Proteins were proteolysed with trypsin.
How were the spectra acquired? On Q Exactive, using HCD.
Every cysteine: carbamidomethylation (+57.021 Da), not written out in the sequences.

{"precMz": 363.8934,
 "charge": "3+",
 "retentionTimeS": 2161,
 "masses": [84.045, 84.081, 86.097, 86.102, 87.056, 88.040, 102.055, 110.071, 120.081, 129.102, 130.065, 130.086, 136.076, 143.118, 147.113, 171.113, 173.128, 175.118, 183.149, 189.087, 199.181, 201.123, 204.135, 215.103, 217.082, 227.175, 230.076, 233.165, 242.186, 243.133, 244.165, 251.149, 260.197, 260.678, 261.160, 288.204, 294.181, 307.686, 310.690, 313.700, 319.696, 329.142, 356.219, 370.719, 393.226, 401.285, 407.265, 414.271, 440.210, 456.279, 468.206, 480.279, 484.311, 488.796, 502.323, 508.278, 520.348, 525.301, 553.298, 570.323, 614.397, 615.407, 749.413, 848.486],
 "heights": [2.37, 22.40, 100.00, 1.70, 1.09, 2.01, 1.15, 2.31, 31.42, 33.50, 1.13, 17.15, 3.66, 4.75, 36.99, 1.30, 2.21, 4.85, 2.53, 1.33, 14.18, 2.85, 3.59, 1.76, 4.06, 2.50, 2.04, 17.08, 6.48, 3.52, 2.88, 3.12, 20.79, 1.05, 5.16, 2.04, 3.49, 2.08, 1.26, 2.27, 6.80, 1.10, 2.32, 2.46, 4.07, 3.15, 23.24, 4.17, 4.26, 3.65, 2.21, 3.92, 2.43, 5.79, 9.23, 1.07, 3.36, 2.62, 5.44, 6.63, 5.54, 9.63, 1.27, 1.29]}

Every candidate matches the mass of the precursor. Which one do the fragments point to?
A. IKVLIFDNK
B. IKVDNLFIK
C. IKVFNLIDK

B fits best.

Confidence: firm
Identified fragments:
mz,ion
147.113,y1+
260.197,y2+
407.265,y3+
204.135,y3++
520.348,y4+
260.678,y4++
749.413,y6+
848.486,y7+
488.796,y8++
242.186,b2+
456.279,b4+
570.323,b5+
129.102,y1-H2O+
130.086,y1-NH3+
480.279,y8-NH3++
553.298,b5-NH3+
215.103,int(VD)
230.076,int(DN)
233.165,int(LF-CO)
261.160,int(LF)
84.081,imm(K-NH3)
86.097,imm(L/I)
87.056,imm(N)
88.040,imm(D)
120.081,imm(F)